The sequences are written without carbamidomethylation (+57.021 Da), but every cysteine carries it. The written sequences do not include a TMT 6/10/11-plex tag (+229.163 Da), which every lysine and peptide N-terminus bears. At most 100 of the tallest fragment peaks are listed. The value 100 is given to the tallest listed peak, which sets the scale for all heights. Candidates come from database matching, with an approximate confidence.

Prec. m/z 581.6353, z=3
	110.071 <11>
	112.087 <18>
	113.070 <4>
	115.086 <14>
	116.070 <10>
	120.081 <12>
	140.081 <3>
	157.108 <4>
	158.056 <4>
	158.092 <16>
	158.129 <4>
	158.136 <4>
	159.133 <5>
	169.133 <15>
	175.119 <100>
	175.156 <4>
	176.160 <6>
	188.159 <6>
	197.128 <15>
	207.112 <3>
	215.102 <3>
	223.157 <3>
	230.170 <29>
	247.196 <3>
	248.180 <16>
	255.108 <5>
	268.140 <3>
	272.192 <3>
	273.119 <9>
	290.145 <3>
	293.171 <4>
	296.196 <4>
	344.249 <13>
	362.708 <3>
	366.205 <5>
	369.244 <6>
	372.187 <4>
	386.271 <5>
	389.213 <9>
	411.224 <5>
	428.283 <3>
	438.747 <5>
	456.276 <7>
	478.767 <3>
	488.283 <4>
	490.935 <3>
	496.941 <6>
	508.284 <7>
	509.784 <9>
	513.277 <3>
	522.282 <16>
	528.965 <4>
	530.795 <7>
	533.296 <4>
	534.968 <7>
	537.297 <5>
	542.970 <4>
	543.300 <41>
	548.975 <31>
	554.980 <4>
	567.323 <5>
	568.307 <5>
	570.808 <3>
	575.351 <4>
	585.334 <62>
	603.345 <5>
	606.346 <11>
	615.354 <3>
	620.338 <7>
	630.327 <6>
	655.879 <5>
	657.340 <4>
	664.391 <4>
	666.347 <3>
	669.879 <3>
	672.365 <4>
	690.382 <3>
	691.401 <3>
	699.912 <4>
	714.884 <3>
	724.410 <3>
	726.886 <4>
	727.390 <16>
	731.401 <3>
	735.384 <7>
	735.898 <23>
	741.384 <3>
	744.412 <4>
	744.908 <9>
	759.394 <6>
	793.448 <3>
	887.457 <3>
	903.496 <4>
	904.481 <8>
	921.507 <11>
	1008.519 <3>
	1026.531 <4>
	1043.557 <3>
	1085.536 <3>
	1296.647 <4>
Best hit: RS[Phospho]FSSQRPVVDR, probability 0.70; alternatively RSFS[Phospho]SQRPVVDR, probability 0.25
Organism: Homo sapiens; Precursor neutral mass: 1741.884 Da
Identified fragments, assuming the first:
imm. R-NH3	112.087
imm. F	120.081
y1-H2O+	157.108
y1-NH3+	158.092
PV-CO internal	169.133
y1+	175.119
PV internal	197.128
VD internal	215.102
intact tag	230.170
y2-NH3+	273.119
y2+	290.145
y5++	293.171
PVV internal	296.196
y6-NH3++	362.708
y3-NH3+	372.187
b1+	386.271
y3+	389.213
PVVD internal	411.224
y8++	478.767
y4+	488.283
y9-H2O++	513.277
y9++	522.282
b7-H3PO4++	530.795
p-H3PO4+++	548.975
y5-H2O+	567.323
y5-NH3+	568.307
y5+	585.334
y11-H3PO4++	630.327
y6-NH3+	724.410
b11-H3PO4++	735.898
b6-H3PO4+	904.481
y9-NH3+	1026.531
y9+	1043.557

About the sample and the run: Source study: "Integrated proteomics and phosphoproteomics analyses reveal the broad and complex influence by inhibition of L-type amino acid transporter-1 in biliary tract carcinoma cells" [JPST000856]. Organism(s): Homo sapiens. The sample: strain: KKU-213; material: biliary tract cancer cells; extract: IMAC phosphopeptide enrichment. Protein cleavage by trypsin. The data come from Q Exactive.